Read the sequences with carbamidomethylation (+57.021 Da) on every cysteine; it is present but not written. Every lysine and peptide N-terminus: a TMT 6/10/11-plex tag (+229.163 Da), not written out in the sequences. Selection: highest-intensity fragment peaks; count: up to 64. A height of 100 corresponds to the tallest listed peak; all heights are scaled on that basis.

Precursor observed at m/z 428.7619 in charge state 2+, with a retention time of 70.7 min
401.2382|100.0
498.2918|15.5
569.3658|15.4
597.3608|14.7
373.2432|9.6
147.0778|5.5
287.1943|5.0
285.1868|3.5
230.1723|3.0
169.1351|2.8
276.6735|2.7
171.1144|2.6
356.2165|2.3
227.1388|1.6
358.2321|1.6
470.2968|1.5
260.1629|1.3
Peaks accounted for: y2 = 147.08 | IG internal = 171.11 | tag ion = 230.17 | y3 = 260.16 | b1 = 287.19 | a2 = 373.24 | b2 = 401.24 | a3 = 470.30 | b3 = 498.29 | a4 = 569.37 | b4 = 597.36
Peptide call: GNPVIGA 98%
Formula: C35[13C]4H66N9[15N]O11
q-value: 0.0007
Source protein: Putative cell wall binding repeat 2-containing protein (Dhaf_4483, B8FWI6)
Residues: 936-942
Precursor neutral mass: 855.509 Da

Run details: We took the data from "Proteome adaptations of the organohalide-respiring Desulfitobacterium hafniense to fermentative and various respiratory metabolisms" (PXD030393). This one is from Desulfitobacterium hafniense DCB-2. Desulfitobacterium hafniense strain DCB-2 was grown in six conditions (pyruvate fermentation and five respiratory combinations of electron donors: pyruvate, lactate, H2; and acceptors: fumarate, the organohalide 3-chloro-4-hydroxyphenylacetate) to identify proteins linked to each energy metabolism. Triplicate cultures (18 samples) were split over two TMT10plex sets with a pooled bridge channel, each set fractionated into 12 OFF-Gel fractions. Sample details: strain: DCB-2; material: cells; extract: OFF-Gel peptide fraction; fraction: 06. Peptides were generated by digestion with trypsin. The mass spectrometer used was Orbitrap Fusion Lumos, with HCD as the fragmentation method.